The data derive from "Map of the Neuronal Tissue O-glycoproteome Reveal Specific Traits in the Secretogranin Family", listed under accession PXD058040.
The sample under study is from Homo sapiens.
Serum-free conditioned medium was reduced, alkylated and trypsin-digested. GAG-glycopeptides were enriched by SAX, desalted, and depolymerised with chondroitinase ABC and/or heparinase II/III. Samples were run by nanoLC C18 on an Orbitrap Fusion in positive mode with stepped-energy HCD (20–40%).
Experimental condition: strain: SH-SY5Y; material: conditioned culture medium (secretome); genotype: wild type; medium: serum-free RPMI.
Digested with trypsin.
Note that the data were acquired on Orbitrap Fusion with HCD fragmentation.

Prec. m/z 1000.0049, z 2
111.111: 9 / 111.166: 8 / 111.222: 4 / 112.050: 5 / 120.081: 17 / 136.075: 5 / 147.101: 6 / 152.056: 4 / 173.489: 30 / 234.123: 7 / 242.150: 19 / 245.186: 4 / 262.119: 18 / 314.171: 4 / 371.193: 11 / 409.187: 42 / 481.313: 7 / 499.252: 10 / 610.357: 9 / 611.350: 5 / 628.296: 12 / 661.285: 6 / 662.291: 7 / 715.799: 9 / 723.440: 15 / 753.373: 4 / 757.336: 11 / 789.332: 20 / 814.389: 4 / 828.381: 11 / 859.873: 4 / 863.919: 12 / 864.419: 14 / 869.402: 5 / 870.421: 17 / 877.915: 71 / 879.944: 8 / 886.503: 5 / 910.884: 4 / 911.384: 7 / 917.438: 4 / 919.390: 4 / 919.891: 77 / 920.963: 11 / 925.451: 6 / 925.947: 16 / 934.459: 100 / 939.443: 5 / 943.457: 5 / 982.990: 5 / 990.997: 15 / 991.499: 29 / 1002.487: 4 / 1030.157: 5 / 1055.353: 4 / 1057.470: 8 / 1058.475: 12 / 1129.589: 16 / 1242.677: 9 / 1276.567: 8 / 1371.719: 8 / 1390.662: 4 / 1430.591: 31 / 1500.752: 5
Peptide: LQEQEELENYIEHVLL
Assignment confidence: very strong
Theoretical neutral mass: 1997.9946 Da; Bond coverage: 14 of 15; Protein match: Neurosecretory protein VGF (VGF, O15240); Position in protein: 597-612; Taxon: Homo sapiens; Peptide ends: one end was not made by the enzyme; Stretches of unproven order: E8-N9
What each peak is: immonium Y 136.075; b2 242.150; y2 245.186; b3 371.193; y4 481.313; b4 499.252; y5 610.357; b5 628.296; y6 723.440; b6 757.336; b13++ 828.381; b14-NH3++ 869.402; b7 870.421; b14++ 877.915; y7 886.503; b15-H2O++ 925.451; b15-NH3++ 925.947; b15++ 934.459; y15++ 943.457; precursor-H2O++ 990.997; precursor-NH3++ 991.499; y9 1129.589; y10 1242.677; b10 1276.567; y11 1371.719; y12 1500.752